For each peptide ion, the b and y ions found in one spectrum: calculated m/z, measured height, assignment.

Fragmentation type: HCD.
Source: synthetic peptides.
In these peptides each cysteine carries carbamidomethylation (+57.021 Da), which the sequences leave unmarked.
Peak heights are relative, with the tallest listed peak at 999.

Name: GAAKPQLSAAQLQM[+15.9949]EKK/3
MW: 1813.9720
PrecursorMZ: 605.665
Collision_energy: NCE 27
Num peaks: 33
129.066 54 b2
147.113 81 y1
200.103 81 b3
275.208 108 y2
328.198 54 b4
333.700 54 b7++
377.216 81 b8++
396.718 54 y6++
412.735 81 b9++
448.253 108 b10++
460.747 54 y7++
496.266 135 y8++
512.283 54 b11++
531.784 54 y9++
551.286 81 y4
553.309 108 b6
568.825 27 b12++
575.300 54 y10++
666.393 108 b7
679.344 162 y5
744.398 999 y13++
753.425 81 b8
770.893 27 b15++
792.428 216 y6
808.445 54 y14++
824.462 162 b9
843.964 108 y15++
895.500 135 b10
920.487 135 y7
991.524 108 y8
1023.558 81 b11
1062.561 54 y9
1149.593 54 y10

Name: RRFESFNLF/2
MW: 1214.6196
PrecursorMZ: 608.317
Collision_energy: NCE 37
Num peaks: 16
166.086 200 y1
279.170 110 y2
295.164 160 b4++
313.210 40 b2
338.680 110 b5++
412.214 120 b6++
460.278 10 b3
469.236 999 b7++
525.778 100 b8++
530.267 30 y8++
589.320 30 b4
676.353 10 b5
823.421 50 b6
903.425 40 y7
937.464 140 b7
1059.526 10 y8

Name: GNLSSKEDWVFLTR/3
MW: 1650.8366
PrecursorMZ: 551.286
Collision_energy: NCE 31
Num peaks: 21
172.072 260 b2
175.119 60 y1
268.663 70 y4++
276.167 120 y2
285.156 50 b3
318.197 20 y5++
389.251 250 y3
509.235 20 b9++
536.319 999 y4
597.319 70 y9++
635.388 200 y5
640.835 90 y10++
684.351 260 y11++
716.357 10 b7
740.893 140 y12++
821.467 60 y6
831.384 70 b8
936.494 60 y7
1017.464 110 b9
1065.536 80 y8
1116.532 20 b10

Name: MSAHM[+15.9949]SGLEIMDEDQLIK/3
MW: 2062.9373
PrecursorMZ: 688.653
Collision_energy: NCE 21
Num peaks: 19
147.113 428 y1
260.197 143 y2
480.699 785 b9++
496.242 357 y8++
537.241 785 b10++
552.784 285 y9++
602.762 214 b11++
616.366 71 y5
660.275 143 b12++
745.409 214 y6
831.349 143 b8
846.339 143 b15++
860.436 999 y7
902.881 214 b16++
959.423 143 b17++
960.391 642 b9
991.477 856 y8
1073.475 285 b10
1104.561 214 y9

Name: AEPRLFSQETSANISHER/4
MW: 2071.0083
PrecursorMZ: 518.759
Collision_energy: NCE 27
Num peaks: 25
175.119 20 y1
201.087 310 b2
221.114 10 y3++
304.162 20 y2
321.172 10 y5++
338.837 10 y9+++
378.193 50 y6++
413.712 80 y7++
441.220 60 y3
457.228 150 y8++
465.246 20 b8++
507.752 180 y9++
528.253 250 y4
567.325 20 b5
572.273 120 y10++
624.650 999 y16+++
641.337 80 y5
679.818 20 y12++
714.393 20 b6
755.379 100 y6
801.425 30 b7
826.417 70 y7
913.449 70 y8
929.484 20 b8
1014.496 40 y9

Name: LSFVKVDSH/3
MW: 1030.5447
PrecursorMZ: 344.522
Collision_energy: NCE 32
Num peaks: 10
156.077 999 y1
201.123 96 b2
243.109 903 y2
293.153 96 y5++
342.687 77 y6++
358.136 519 y3
416.222 58 y7++
457.204 557 y4
585.299 577 y5
684.367 269 y6

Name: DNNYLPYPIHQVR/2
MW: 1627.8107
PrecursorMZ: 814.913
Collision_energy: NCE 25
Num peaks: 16
175.119 40 y1
230.077 70 b2
344.120 130 b3
402.246 30 y3
505.283 70 y8++
507.183 270 b4
539.305 40 y4
561.825 70 y9++
620.267 90 b5
700.378 30 y11++
749.442 160 y6
757.399 30 y12++
912.505 40 y7
1009.558 999 y8
1122.642 160 y9
1285.705 20 y10

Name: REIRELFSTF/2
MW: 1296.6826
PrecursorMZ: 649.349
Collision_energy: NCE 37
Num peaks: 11
166.086 999 y1
267.134 785 y2
286.151 285 b2
342.693 571 b5++
399.235 500 b3
472.769 285 b7++
516.285 357 b8++
555.336 71 b4
566.809 357 b9++
1012.546 285 y8
1141.589 214 y9

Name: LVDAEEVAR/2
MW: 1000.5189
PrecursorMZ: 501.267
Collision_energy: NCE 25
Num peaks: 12
175.119 20 y1
213.160 320 b2
246.156 20 y2
328.187 90 b3
345.224 30 y3
399.224 20 b4
444.725 20 y8++
474.267 70 y4
603.310 100 y5
674.347 140 y6
789.374 999 y7
888.442 80 y8